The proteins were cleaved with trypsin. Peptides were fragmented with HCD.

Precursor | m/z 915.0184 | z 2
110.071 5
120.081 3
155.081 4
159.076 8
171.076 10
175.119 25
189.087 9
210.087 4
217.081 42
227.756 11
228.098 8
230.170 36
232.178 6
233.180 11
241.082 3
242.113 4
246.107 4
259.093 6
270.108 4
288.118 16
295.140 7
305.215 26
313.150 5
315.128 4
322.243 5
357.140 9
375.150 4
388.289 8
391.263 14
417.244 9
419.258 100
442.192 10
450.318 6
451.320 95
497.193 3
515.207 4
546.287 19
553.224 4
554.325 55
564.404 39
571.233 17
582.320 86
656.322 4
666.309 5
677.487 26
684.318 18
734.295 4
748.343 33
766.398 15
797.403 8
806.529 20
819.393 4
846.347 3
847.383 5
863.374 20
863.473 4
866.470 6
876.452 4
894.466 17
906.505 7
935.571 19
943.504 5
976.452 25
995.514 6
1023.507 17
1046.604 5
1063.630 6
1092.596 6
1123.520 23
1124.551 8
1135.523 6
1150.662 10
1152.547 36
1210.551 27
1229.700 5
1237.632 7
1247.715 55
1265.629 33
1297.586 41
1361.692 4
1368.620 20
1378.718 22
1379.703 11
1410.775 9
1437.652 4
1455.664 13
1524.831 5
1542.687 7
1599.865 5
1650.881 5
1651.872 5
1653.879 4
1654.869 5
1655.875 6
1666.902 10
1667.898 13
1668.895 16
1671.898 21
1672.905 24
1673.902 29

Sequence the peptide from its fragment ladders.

Precursor (2+) at m/z 915.0184: neutral mass 1828.022 Da.

The y ions, taken from the C-terminus, build up from water plus a proton (19.018):
y1 451.320: +432.302 = K(+304.21)
y2 564.404: +113.084 = L/I
y3 677.487: +113.083 = L/I
y4 806.529: +129.042 = E
y5 935.571: +129.042 = E
y6 1063.630: +128.059 = Q
y7 1150.662: +87.032 = S
y8 1247.715: +97.053 = P
y9 1410.775: +163.060 = Y
Last y ion to whole peptide (MH+): 418.25 = N with the terminal +304.21

b ladder, read from the N-terminal end, beginning with a proton (1.007):
b1 419.258: +418.251 = N with the terminal +304.21
b2 582.320: +163.062 = Y
b4 766.398: +184.078 = maybe P + S; order not shown
b5 894.466: +128.068 = Q
b6 1023.507: +129.041 = E
b7 1152.547: +129.040 = E
b8 1265.629: +113.082 = L/I
b9 1378.718: +113.089 = L/I
Remaining mass between the last b ion and MH+ - H2O: 432.30 = K(+304.21)

The matched sequence, (+304.21)-NYPSQEELIK(+304.21), has a theoretical mass of 1828.023 Da. Note that the steps do not separate L from I.

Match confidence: high, 99%
What each peak is: 241.082: internal EE-H2O, 259.093: internal EE, 295.140: internal PSQ-H2O, 305.215: intact tag, 313.150: internal PSQ, 391.263: a1, 419.258: b1, 442.192: internal PSQE, 451.320: y1, 554.325: a2, 564.404: y2, 571.233: internal PSQEE, 582.320: b2, 677.487: y3, 684.318: internal PSQEEL, 766.398: b4, 806.529: y4, 866.470: a5, 876.452: b5-H2O, 894.466: b5, 906.505: p-NH3(2+), 935.571: y5, 995.514: a6, 1023.507: b6, 1046.604: y6-NH3, 1063.630: y6, 1124.551: a7, 1135.523: b7-NH3, 1150.662: y7, 1152.547: b7, 1229.700: y8-H2O, 1237.632: a8, 1247.715: y8, 1265.629: b8, 1361.692: b9-NH3, 1378.718: b9, 1410.775: y9